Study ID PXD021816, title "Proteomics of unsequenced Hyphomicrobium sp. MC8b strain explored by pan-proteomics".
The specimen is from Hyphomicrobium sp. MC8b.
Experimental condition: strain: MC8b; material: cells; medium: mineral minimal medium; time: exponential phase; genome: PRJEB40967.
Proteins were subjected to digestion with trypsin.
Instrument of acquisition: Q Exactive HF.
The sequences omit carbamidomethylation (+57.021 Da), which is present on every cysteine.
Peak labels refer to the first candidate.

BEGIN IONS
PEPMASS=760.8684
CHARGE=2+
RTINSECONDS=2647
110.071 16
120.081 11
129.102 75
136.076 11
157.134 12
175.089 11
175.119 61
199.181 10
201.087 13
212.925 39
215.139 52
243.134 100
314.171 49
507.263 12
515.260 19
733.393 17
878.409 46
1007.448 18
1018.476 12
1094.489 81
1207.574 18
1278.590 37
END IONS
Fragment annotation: 120.081 = immonium F | 175.119 = y1 | 201.087 = int(EA) | 215.139 = a2 | 243.134 = b2 | 314.171 = b3 | 507.263 = y4 | 878.409 = y7 | 1007.448 = y8 | 1094.489 = y9 | 1207.574 = y10 | 1278.590 = y11
Top hit: LEALSENQEQFGR
ID confidence: 99%
Not ruled out: nothing close
Formula: C64H101N19O24 | Calculated mass: 1519.7267 Da | Error: -2.9 ppm | Protein: Cobaltochelatase subunit CobT (SAMN04488557_3144, A0A1I7NS18) | Observed mass: 1519.722 Da | Residues whose order the peaks leave open: L1-E2, N7-E9, Q10-G12